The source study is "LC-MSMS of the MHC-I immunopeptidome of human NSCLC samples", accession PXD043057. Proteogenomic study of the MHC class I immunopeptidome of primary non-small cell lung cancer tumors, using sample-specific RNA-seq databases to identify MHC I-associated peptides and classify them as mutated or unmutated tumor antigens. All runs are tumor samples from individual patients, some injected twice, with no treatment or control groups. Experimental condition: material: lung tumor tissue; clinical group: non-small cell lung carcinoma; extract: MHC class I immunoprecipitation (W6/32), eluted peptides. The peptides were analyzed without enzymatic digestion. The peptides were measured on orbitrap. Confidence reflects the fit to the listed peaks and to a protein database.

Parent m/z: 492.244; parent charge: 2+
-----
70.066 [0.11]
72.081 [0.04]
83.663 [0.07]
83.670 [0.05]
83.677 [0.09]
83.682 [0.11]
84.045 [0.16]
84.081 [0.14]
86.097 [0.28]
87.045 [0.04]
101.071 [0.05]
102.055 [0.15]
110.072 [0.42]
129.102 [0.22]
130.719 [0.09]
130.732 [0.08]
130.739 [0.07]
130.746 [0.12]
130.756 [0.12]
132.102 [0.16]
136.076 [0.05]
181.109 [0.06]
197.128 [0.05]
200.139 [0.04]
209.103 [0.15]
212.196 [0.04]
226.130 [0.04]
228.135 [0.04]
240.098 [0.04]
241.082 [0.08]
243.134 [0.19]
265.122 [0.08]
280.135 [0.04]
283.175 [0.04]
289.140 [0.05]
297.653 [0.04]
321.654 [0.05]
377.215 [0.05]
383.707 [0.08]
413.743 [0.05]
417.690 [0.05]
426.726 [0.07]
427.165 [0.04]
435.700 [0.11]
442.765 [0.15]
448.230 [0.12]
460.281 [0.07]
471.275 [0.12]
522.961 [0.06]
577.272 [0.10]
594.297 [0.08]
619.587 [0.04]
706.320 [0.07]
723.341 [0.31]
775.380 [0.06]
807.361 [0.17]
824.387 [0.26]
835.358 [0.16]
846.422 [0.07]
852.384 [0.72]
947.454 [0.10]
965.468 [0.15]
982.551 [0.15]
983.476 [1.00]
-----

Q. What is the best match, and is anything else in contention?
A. HAKEQEEL (99%)

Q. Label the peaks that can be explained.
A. imm. E-18 at 84.045, imm. K-17 at 84.081, imm. L/I at 86.097, imm. Q at 101.071, imm. E at 102.055, imm. H at 110.072, y1 at 132.102, a2 at 181.109, b2 at 209.103, y2-18 at 243.134, b5-17^2 at 289.140, b5^2 at 297.653, b7-18^2 at 417.690, b4-18 at 448.230, b5-17 at 577.272, b5 at 594.297, b6-17 at 706.320, b6 at 723.341, y6 at 775.380, a7 at 824.387, b7-17 at 835.358, y7 at 846.422, b7 at 852.384, p at 983.476

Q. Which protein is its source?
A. Poly(A)-specific ribonuclease PARN (PARN, O95453), residues 257 to 264.

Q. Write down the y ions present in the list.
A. y1, y6 and y7.